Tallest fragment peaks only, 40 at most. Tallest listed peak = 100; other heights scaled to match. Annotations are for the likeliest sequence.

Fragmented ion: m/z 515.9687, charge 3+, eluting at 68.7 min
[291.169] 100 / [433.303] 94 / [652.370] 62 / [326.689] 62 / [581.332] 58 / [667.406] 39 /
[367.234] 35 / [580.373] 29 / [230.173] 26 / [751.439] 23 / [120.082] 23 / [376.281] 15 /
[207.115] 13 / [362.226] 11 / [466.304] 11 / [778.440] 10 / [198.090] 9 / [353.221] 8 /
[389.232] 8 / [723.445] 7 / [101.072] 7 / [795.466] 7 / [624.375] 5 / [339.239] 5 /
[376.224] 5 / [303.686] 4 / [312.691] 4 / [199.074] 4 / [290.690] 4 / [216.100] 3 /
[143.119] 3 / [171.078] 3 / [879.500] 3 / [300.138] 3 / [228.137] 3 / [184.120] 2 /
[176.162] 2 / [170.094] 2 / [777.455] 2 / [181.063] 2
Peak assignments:
imm. Q 101.072
imm. F 120.082
b(1)++ 184.120
int QS-H2O 198.090
int QS 216.100
int VQ 228.137
intact tag 230.173
y(3)++ 290.690
b(3)++ 291.169
b(4)++ 326.689
a(1) 339.239
b(1) 367.234
b(5)++ 376.224
y(1) 376.281
y(5)-H2O++ 389.232
y(2) 433.303
b(2) 466.304
y(3) 580.373
b(3) 581.332
a(4) 624.375
b(4) 652.370
y(4) 667.406
a(5) 723.445
b(5) 751.439
y(5)-H2O 777.455
y(5)-NH3 778.440
y(5) 795.466
b(6) 879.500
Likeliest peptide: (+229.16)-HVDAVQSFGK(+229.16)
Confidence in the match: 0.99
Modified residues: a TMT 6/10/11-plex tag on the N-terminus and a TMT 6/10/11-plex tag on K10; Error: +8.1 ppm; Bond coverage: 9 of 9; Protein's organism: Desulfitobacterium hafniense; Specificity: one end was not made by the enzyme; Order taken from the database: none

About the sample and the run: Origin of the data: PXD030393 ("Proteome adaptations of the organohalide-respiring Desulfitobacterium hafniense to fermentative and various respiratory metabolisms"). Taxon: Desulfitobacterium hafniense DCB-2. The proteins had been digested by trypsin. The instrument was Orbitrap Fusion Lumos, and the fragmentation method was HCD.